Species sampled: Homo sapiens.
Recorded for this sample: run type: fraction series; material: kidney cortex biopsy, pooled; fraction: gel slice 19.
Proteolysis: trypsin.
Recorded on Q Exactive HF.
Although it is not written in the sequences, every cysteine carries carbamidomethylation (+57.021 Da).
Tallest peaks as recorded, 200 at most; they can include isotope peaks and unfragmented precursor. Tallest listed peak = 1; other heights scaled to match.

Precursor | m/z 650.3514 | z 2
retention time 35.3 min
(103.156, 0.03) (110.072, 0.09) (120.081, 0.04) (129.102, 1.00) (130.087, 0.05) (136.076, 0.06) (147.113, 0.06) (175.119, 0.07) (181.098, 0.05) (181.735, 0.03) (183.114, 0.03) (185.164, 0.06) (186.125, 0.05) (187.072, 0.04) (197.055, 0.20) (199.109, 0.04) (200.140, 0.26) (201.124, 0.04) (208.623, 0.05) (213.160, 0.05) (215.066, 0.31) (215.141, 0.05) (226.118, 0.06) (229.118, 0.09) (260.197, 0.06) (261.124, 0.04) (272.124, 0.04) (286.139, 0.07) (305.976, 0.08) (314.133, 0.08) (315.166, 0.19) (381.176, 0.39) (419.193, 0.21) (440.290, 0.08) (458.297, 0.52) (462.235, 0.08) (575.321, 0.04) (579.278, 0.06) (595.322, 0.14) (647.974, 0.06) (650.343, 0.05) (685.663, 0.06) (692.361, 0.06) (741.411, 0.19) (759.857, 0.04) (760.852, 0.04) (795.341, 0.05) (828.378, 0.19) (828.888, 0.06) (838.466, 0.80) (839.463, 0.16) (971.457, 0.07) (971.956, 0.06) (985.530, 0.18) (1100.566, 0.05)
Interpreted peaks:
* 147.113 = y1
* 260.197 = y2
* 458.297 = y4
* 741.411 = y7
* 838.466 = y8
* 985.530 = y9
* 1100.566 = y10
* 200.140 = b2
* 315.166 = b3
* 462.235 = b4
* 129.102 = y1-H2O
* 130.087 = y1-NH3
* 440.290 = y4-H2O
* 183.114 = b2-NH3
* 314.133 = int(DPT)
* 381.176 = int(PPAD)
* 579.278 = int(PPADPT)
* 120.081 = F immonium
* 839.463 = y8 13C
Plausible peptides:
1) AKDFPPADPTIK (secure)
Modified residues: none | Monoisotopic mass: 1298.6871 Da | Precursor error: +0.9 ppm | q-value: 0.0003 | Observed mass: 1298.688 Da